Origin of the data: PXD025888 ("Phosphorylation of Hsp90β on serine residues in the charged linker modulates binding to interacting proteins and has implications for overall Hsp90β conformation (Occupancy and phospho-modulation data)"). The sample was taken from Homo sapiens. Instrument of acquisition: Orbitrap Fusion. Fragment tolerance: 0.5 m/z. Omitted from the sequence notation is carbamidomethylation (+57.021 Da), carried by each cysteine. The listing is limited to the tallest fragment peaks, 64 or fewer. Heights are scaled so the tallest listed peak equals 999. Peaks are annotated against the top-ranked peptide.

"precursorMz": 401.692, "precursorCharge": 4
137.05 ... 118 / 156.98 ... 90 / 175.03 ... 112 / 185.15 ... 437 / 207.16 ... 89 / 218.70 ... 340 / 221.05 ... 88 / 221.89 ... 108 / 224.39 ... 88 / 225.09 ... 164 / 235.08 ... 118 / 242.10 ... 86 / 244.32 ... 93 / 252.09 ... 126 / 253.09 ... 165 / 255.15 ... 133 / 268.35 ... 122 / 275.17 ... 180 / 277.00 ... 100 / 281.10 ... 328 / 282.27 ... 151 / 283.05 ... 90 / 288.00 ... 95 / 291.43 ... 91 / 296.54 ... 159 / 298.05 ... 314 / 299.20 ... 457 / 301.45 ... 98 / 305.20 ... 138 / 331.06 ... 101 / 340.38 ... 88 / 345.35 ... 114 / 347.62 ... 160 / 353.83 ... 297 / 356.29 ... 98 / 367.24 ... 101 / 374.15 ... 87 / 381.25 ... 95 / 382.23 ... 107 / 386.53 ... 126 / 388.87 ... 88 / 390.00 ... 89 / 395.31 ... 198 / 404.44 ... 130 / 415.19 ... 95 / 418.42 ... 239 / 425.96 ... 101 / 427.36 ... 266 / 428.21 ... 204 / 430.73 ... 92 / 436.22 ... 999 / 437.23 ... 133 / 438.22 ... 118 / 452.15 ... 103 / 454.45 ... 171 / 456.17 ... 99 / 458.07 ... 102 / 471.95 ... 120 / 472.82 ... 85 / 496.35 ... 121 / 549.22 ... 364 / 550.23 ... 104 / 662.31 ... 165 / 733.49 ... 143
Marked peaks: y3+ 436.22, y2+ 299.20, y1+ 185.15, y4+ 549.22, y3++ 218.70, y2-H2O+ 281.10, b2+ 298.05, y5+ 662.31, y6+ 733.49, y3+ iso1 437.23, b8++ 471.95, y4+ iso1 550.23, y6++ 367.24
Interpretation: CHTTHSM[Oxidation]ALIHNR[Label:13C(6)15N(4)], 99%
Modifications: oxidation on M7 and a heavy SILAC label on R13; Elemental formula: C58[13C]6H104N20[15N]4O20S2; Share of listed intensity explained: 39%; Residues the ladder does not order: C1-H2, T3-M7